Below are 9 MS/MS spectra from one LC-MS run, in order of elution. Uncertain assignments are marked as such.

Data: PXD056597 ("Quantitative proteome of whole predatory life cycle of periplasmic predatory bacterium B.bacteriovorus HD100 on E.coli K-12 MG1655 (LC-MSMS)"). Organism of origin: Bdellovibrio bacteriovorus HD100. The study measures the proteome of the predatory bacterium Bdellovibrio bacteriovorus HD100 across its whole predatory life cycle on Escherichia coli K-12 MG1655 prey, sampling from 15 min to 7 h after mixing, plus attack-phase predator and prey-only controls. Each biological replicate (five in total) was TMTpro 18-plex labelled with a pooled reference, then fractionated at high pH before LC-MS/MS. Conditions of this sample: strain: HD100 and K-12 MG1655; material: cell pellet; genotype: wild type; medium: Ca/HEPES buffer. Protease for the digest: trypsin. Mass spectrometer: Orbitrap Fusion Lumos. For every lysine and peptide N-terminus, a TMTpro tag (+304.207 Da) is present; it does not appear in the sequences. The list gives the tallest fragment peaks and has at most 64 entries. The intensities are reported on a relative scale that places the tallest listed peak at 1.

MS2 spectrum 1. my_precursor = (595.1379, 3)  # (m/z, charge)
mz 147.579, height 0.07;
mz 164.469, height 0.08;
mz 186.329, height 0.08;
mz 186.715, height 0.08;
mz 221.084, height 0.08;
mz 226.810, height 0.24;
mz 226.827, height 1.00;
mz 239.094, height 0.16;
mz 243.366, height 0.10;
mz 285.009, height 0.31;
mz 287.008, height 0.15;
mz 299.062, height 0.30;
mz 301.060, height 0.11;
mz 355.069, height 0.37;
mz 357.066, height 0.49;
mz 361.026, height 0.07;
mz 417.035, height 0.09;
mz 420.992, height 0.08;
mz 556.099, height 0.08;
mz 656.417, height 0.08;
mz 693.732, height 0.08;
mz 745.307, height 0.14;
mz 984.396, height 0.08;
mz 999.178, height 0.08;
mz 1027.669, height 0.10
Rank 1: none found

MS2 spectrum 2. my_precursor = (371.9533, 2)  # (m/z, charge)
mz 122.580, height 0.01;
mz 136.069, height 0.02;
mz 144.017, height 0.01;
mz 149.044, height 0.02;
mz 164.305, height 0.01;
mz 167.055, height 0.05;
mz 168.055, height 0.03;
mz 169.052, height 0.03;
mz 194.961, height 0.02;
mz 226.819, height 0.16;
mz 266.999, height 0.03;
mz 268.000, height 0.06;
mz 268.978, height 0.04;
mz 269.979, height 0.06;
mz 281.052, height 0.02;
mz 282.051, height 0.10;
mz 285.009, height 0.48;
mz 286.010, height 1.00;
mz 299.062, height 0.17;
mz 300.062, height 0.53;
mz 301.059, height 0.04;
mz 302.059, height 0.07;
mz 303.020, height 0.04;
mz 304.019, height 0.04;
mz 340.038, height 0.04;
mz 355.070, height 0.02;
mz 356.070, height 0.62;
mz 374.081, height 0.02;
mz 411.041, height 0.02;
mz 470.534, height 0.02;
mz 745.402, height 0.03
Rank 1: unassigned

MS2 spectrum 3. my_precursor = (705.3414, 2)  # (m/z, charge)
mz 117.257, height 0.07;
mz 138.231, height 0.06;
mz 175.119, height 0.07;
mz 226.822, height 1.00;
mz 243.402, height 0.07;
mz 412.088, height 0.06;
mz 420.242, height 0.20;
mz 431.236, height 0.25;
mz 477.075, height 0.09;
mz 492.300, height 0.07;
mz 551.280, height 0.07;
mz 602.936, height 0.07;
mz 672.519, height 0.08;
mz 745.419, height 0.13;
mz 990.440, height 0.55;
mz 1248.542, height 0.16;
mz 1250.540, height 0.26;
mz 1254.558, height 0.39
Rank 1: no confident match

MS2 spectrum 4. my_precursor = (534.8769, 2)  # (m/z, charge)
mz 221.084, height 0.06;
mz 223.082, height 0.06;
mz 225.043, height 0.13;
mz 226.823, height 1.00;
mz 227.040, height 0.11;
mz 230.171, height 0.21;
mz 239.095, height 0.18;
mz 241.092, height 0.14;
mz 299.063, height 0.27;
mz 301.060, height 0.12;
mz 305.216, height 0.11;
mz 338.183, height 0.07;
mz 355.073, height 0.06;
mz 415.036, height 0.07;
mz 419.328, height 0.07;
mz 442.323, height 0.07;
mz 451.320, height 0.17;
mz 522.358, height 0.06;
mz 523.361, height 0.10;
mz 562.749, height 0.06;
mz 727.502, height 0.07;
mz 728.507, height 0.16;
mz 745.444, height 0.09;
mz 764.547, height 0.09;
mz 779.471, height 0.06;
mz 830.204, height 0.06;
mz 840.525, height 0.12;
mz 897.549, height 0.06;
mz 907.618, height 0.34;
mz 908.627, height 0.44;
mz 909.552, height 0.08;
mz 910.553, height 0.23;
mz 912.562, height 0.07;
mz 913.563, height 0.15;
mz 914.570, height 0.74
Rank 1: unidentified

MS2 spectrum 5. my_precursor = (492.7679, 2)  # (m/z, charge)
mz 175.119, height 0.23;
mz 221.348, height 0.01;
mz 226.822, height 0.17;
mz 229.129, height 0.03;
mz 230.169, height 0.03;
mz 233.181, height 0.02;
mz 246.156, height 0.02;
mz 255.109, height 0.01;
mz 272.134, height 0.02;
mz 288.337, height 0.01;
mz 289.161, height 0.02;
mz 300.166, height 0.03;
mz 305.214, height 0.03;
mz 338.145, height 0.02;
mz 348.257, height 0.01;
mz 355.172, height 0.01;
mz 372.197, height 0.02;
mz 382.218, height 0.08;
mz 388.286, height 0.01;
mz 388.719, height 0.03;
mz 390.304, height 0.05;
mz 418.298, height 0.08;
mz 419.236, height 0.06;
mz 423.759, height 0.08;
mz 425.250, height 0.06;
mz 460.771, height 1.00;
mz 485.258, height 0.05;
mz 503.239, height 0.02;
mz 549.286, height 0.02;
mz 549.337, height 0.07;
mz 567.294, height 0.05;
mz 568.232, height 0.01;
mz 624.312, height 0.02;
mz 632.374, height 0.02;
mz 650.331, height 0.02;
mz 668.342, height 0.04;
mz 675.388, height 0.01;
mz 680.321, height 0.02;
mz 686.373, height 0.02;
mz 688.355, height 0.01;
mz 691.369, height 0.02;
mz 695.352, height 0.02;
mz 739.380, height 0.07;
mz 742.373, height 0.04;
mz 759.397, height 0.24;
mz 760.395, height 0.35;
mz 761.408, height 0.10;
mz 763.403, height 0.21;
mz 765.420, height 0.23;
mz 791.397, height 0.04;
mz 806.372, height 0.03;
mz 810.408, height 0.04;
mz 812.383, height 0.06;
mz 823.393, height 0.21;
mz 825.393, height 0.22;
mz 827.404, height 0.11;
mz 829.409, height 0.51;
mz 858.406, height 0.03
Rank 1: unassigned

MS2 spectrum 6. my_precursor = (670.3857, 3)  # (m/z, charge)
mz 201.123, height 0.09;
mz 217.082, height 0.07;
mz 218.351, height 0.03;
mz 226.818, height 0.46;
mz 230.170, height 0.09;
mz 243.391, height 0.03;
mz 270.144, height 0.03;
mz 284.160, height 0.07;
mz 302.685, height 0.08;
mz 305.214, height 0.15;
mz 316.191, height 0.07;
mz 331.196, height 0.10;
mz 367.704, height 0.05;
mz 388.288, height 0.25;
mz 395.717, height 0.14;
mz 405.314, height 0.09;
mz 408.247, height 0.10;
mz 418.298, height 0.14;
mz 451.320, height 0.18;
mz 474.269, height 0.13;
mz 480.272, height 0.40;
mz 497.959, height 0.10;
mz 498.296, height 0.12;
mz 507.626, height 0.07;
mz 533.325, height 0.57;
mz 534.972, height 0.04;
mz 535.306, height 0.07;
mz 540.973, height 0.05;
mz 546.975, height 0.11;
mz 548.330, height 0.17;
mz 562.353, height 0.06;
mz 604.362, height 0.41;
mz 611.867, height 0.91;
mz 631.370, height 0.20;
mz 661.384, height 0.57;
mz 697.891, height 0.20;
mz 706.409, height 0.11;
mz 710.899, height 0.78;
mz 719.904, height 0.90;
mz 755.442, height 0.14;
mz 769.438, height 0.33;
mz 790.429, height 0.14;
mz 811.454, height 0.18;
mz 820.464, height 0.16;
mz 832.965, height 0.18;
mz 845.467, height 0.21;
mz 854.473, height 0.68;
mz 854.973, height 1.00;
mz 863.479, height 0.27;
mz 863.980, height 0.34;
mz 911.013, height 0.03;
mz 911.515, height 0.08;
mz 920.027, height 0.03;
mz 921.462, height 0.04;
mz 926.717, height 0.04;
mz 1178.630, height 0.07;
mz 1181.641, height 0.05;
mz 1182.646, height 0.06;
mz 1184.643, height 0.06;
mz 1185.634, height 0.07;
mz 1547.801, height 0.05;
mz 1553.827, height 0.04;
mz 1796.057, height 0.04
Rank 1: not identified

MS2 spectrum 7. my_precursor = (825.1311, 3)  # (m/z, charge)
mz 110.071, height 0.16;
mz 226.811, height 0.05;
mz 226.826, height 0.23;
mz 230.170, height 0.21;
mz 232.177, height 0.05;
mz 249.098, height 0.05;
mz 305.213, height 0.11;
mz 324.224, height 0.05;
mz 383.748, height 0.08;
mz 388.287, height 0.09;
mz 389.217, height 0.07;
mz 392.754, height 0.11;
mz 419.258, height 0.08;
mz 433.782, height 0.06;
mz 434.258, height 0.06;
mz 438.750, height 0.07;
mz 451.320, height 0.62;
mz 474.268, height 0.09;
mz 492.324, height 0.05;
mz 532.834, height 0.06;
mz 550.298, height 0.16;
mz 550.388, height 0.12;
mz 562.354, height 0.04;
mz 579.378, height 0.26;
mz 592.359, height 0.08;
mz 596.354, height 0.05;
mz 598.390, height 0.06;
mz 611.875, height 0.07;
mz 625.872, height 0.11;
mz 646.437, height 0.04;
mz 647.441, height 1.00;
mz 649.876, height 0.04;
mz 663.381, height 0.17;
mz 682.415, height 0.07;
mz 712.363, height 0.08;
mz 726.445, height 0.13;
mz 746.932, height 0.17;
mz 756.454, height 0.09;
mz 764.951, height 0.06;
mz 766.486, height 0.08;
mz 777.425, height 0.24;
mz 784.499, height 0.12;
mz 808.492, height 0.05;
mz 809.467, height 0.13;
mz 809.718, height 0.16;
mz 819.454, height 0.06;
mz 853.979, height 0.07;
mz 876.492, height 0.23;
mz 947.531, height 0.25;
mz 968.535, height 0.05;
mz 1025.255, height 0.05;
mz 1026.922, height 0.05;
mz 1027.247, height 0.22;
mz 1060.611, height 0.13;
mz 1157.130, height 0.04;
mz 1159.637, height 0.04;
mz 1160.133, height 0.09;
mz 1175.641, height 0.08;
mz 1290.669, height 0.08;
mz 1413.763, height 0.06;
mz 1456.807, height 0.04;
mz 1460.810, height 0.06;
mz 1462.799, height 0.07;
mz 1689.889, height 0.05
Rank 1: no confident match

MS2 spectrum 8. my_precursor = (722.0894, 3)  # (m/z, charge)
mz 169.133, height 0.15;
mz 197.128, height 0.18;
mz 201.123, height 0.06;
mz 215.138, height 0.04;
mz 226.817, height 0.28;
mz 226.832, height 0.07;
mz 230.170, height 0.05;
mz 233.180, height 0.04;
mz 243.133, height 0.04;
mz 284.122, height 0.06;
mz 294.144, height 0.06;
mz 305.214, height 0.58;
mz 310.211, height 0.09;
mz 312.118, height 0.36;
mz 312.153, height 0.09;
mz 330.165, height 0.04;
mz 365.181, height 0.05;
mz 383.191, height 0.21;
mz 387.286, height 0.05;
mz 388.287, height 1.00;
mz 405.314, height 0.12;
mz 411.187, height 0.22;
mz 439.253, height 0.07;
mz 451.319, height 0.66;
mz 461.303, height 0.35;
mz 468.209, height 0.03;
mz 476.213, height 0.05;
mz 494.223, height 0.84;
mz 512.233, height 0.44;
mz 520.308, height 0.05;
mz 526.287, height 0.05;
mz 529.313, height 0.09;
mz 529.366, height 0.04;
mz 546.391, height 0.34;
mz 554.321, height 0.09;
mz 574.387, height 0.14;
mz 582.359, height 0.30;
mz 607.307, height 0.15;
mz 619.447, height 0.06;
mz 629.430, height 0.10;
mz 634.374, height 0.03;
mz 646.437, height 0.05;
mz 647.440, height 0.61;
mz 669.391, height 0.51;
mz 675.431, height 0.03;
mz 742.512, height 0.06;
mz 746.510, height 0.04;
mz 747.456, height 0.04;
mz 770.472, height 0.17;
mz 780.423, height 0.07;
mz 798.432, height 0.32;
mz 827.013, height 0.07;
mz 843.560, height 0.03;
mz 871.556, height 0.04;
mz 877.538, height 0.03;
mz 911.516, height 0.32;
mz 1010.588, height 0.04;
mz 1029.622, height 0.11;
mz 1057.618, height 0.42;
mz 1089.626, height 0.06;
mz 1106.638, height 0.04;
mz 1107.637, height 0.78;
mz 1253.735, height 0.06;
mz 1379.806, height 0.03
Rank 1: unidentified

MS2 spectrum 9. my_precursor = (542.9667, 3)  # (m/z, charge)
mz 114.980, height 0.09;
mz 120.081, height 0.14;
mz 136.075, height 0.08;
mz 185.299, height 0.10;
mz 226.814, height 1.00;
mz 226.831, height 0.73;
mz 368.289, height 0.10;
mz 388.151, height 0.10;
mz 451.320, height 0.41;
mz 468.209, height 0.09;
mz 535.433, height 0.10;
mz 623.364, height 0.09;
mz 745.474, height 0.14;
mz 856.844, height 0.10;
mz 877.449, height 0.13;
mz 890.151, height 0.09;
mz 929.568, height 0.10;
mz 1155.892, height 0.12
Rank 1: unassigned